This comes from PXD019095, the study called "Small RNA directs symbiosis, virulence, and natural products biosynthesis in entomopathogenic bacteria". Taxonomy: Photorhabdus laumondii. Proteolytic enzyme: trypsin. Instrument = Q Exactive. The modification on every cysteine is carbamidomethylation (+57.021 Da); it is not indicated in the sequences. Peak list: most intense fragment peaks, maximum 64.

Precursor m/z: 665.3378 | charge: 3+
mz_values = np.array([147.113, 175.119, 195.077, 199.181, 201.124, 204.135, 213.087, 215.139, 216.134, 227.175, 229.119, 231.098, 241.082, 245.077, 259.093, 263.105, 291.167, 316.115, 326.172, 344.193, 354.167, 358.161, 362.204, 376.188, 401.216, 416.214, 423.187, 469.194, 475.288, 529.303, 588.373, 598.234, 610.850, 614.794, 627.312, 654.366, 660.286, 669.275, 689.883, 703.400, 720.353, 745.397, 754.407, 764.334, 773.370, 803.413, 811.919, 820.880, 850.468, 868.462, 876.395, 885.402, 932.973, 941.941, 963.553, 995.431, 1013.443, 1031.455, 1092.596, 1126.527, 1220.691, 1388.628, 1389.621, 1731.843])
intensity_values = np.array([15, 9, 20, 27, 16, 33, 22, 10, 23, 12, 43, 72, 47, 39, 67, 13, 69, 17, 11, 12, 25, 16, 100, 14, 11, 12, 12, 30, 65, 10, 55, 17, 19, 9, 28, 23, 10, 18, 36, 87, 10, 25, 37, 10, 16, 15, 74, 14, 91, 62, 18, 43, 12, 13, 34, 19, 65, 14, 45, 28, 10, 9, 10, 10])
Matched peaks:
- y1, 147.113
- int(LI-28), 199.181
- int(LD-28), 201.124
- y2, 204.135
- int(SK), 216.134
- int(LI), 227.175
- int(LD), 229.119
- a2, 231.098
- b2-18, 241.082
- int(DE), 245.077
- b2, 259.093
- int(FD), 263.105
- y3, 291.167
- int(DEA), 316.115
- y4-18, 344.193
- b3-18, 354.167
- int(ELD), 358.161
- y4, 362.204
- int(LFD), 376.188
- int(EASK), 416.214
- b4-18, 469.194
- y5, 475.288
- y6, 588.373
- b5-18, 598.234
- y11^2, 610.850
- y12^2, 654.366
- b6-18, 669.275
- y13^2, 689.883
- y7, 703.400
- y14-18^2, 745.397
- y14^2, 754.407
- y15-17^2, 803.413
- y15^2, 811.919
- y8, 850.468
- y16^2, 868.462
- y9, 963.553
- b9-18, 1013.443
- b9, 1031.455
- y10, 1092.596
- b10-18, 1126.527
- y11, 1220.691
- b12-18, 1388.628
- b12-18+i, 1389.621
Suggested sequence: EELDEASKELFDLIASGK
Probability: 99%
Alternatives: none
Modifications: none
Formula: C87H140N20O33
Calculated mass: 1992.9892 Da
Precursor error: +1.2 ppm
Explained intensity: 83%
Cleavages seen: 16 of 17
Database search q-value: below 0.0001
Source protein: NADPH:quinone reductase (GPY51_22880, A0A6L9JQG5)
Position in protein: 274-291
Species: Photorhabdus laumondii